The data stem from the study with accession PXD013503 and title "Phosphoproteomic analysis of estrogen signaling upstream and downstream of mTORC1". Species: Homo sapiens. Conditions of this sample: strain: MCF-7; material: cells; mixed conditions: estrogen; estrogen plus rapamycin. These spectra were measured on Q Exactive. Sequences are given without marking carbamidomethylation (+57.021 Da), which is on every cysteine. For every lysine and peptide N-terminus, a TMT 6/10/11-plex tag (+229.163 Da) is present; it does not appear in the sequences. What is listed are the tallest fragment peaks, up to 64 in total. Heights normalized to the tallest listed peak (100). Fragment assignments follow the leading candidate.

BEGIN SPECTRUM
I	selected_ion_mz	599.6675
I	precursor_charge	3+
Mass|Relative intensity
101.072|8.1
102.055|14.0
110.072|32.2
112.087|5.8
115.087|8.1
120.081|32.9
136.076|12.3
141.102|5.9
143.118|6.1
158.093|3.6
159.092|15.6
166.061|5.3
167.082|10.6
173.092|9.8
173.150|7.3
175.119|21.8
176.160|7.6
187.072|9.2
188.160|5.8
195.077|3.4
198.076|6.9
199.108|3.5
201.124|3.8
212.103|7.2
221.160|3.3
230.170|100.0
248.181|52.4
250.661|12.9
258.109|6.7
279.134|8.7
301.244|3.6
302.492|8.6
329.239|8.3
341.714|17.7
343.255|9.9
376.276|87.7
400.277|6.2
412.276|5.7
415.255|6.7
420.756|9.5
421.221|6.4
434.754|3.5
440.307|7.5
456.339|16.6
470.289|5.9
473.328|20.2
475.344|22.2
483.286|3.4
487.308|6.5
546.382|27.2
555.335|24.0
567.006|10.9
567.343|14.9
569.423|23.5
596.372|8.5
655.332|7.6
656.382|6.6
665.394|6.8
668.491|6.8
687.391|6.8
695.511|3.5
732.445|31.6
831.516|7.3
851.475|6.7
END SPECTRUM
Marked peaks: 376.276 (y1 +K); 475.344 (y2 +V); 546.382 (y3 +A); 732.445 (y5 +GE); 831.516 (y6 +V); 250.661 (b2 2+ +NR); 483.286 (b2-NH3); 596.372 (b3-NH3); 341.714 (b4-H3PO4 2+); 434.754 (b5-H3PO4 2+); 567.006 (precursor-H3PO4 3+); 258.109 (internal GEA); 102.055 (immonium E); 112.087 (immonium R-NH3); 159.092 (immonium W); 230.170 (intact tag); 567.343 (precursor-H3PO4 3+ isotope)
Suggested sequence: NRIS(+79.97)WVGEAVK
Chance of being right: 99%
Chemical formula: C72[13C]8H132N19[15N]2O23P
Precursor error: +3.1 ppm
Intensity explained: 44%
Bond coverage: 6 of 10